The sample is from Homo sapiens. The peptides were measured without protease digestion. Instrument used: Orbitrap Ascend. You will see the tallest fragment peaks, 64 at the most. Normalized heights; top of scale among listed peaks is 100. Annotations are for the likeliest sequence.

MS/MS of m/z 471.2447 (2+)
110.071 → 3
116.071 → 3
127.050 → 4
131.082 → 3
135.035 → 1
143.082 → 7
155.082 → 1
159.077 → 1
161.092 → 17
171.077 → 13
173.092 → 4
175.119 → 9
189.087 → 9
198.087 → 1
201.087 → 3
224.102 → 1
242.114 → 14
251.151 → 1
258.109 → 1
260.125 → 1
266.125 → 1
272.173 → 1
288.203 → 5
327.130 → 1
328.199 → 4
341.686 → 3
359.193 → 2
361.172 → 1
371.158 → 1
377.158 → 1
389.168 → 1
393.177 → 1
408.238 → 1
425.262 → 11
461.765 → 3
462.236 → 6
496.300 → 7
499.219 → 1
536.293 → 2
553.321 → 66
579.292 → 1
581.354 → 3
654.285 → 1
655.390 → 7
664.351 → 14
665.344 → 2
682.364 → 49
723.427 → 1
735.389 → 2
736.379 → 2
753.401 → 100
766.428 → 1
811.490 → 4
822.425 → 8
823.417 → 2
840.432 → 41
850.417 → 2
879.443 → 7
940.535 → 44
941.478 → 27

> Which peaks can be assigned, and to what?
{"y1 +R": 175.12, "y2 +L": 288.20, "y3 +H": 425.26, "y4 +A": 496.30, "y5 +G": 553.32, "y6 +E": 682.36, "y6(2+)": 341.69, "y7 +A": 753.40, "y8 +S": 840.43, "b2 +TS": 189.09, "b3 +A": 260.13, "b4 +E": 389.17, "b7 +GAH": 654.29, "y3-NH3": 408.24, "y5-NH3": 536.29, "y6-H2O": 664.35, "y6-NH3": 665.34, "y7-H2O": 735.39, "y7-NH3": 736.38, "y8-H2O": 822.43, "b2-H2O": 171.08, "b3-H2O": 242.11, "b4-H2O": 371.16, "b6-H2O": 499.22, "a2": 161.09, "a4": 361.17, "precursor-H2O(2+)": 462.24, "precursor": 941.48, "internal-SA-CO": 131.08, "internal-SA": 159.08, "internal-AE-CO": 173.09, "internal-AE": 201.09, "internal-HL": 251.15, "internal-AEG": 258.11, "internal-GAH": 266.13, "imm H": 110.07}

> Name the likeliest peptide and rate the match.
TSAEGAHLR (confidence 0.99)

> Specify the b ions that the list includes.
b2, b3, b4 and b7.

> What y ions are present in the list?
y1, y2, y3, y4, y5, y6, y7 and y8.

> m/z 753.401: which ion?
At m/z 753.401: y7, corresponding to the last 7 residues (AEGAHLR), charge 1+.

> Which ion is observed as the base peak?
mz=753.401; ion=y7; description=the last 7 residues (AEGAHLR), charge 1+